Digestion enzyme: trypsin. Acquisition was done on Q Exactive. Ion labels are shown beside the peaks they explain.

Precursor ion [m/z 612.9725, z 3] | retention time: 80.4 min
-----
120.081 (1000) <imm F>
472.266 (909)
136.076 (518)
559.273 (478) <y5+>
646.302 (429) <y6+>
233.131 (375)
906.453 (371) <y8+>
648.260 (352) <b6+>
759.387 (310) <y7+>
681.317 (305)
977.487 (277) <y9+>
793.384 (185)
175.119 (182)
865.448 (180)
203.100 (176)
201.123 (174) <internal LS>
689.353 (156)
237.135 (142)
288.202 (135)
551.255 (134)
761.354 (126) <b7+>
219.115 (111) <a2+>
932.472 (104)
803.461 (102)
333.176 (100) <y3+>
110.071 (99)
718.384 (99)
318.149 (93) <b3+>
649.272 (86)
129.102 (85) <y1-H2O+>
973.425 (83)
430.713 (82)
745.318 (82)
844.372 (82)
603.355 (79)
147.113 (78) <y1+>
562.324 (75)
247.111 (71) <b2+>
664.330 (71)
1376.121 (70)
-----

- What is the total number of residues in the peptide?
  17 residues.

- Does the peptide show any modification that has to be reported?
  Modified: yes (oxidation on M1).

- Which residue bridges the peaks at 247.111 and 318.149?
  The interval measures 71.038 and matches alanine (A), residue mass 71.037.

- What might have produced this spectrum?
  M[Oxidation]VATNDIVAFLSPEGEK, very strong, 99%